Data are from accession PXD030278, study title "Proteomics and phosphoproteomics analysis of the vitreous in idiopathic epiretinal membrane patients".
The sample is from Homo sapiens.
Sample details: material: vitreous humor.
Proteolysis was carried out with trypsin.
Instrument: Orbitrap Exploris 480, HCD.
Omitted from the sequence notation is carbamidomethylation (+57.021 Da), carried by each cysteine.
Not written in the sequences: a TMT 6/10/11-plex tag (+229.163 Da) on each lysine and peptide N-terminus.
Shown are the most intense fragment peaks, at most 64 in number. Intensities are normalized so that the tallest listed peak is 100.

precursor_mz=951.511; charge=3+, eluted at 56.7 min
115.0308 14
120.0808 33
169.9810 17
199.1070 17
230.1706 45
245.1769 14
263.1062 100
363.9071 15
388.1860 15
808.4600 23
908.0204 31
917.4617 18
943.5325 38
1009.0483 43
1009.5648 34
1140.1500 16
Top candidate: AVLTIDEKGTEAAGAMFLEAIPM[+15.9949], probability 55%; else other, probability 45%
Neutral mass: 2851.511 Da
Peak identities: 263.11 [y2], 230.17 [whole tag], 1009.05 [b16^2], 943.53 [b15^2], 120.08 [imm(F)], 908.02 [b14^2], 808.46 [b11^2], 199.11 [y2-CH4SO]